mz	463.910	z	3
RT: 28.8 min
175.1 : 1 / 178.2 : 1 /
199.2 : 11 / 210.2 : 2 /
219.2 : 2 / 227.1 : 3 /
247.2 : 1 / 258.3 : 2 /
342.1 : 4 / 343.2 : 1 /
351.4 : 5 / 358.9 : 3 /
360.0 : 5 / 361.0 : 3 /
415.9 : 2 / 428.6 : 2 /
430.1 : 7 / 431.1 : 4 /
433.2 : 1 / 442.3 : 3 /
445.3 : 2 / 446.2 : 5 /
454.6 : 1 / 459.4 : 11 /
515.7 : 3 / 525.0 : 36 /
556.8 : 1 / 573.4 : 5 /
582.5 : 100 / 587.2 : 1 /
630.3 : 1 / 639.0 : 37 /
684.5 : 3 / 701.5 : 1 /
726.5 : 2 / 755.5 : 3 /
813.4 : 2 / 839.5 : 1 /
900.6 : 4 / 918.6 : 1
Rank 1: LLDMSEGEIRAR
Confidence: high
Alternatives: -
Mods: none; Formula: C57H100N18O20S; Matched intensity: 73%; Order not fixed by the main ion series: G7-R12
What each peak is:
175.1 : 1 <?> / 178.2 : 1 <?> /
199.2 : 11 <a2> / 210.2 : 2 <?> /
219.2 : 2 <?> / 227.1 : 3 <b2> /
247.2 : 1 <?> / 258.3 : 2 <?> /
342.1 : 4 <b3> / 343.2 : 1 <?> /
351.4 : 5 <y6++> / 358.9 : 3 <?> /
360.0 : 5 <?> / 361.0 : 3 <?> /
415.9 : 2 <y7++> / 428.6 : 2 <?> /
430.1 : 7 <?> / 431.1 : 4 <?> /
433.2 : 1 <?> / 442.3 : 3 <?> /
445.3 : 2 <?> / 446.2 : 5 <?> /
454.6 : 1 <?> / 459.4 : 11 <y8++> /
515.7 : 3 <?> / 525.0 : 36 <y9++> /
556.8 : 1 <?> / 573.4 : 5 <?> /
582.5 : 100 <y10++> / 587.2 : 1 <?> /
630.3 : 1 <?> / 639.0 : 37 <y11++> /
684.5 : 3 <?> / 701.5 : 1 <?> /
726.5 : 2 <?> / 755.5 : 3 <?> /
813.4 : 2 <?> / 839.5 : 1 <?> /
900.6 : 4 <?> / 918.6 : 1 <?>

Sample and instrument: Sample conditions: run type: fraction series; organism: Candidatus Nanohaloarchaeum antarcticus with Halorubrum lacusprofundi (enrichment co-culture); material: cells (whole cell protein extract); extract: SDS-PAGE gel slice, in-gel trypsin digest; fraction: gel slice above 315 kDa. Peptides were produced with trypsin as the protease. Mass spectrometer used: Orbitrap Fusion Lumos. Fragments were measured at unit resolution, so match them within 0.5 m/z.